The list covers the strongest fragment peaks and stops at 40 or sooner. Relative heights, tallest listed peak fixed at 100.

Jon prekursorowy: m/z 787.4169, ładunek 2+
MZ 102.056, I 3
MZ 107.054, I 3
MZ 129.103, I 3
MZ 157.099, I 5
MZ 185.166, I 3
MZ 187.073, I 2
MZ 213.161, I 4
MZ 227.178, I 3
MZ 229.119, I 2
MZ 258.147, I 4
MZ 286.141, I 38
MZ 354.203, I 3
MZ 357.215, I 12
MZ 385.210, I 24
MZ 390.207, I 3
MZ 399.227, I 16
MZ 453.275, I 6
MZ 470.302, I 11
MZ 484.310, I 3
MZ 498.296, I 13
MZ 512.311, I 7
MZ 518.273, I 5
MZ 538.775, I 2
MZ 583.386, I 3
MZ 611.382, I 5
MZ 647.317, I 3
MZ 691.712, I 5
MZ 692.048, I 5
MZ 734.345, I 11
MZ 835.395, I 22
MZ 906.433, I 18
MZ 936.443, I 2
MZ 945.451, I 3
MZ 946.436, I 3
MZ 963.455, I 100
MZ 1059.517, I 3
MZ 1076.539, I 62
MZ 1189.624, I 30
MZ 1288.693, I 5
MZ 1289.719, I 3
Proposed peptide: VGEVILGATSEQGGTR
Estimated probability: 99%
Other possibilities: nothing close
Chemical formula: C65H112N20O25
Mass error: +5.4 ppm
Matched intensity: 92%
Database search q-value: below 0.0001
Source protein: CO dehydrogenase/acetyl-CoA synthase delta subunit (DEACI_1301, A0A8S0Y3A1)
Order not shown by the fragments: V1-G2, G13-R16
What each peak is: 963.455 (y10) | 1076.539 (y11) | 286.141 (b3) | 1189.624 (y12) | 385.210 (b4) | 835.395 (y8) | 906.433 (y9) | 399.227 (int. GEVI) | 498.296 (b5) | 357.215 (a4) | 470.302 (a5) | 734.345 (y7) | 157.099 (b2) | 1288.693 (y13) | 611.382 (b6) | 518.273 (y5) | 213.161 (int. VI) | 258.147 (a3) | 583.386 (a6) | 185.166 (int. VI-CO) | 102.056 (imm(E)) | 946.436 (y10-NH3) | 945.451 (y10-H2O) | 647.317 (y6) | 1059.517 (y11-NH3) | 129.103 (a2) | 390.207 (y4) | 227.178 (int. IL) | 229.119 (int. EV) | 538.775 (y11++) | 187.073 (int. GE)

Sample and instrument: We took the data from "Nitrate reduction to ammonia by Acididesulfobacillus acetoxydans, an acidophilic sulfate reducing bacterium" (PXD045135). The sample was taken from Acididesulfobacillus acetoxydans. The sample: strain: DSM 29876; material: cells; medium: anoxic basal medium with glycerol and yeast extract; time: mid-exponential phase; treatment: sulfate as electron acceptor (20 mM sulfate). enzyme=trypsin. Mass spectrometer: Orbitrap Exploris 480. Fragmentation method: HCD.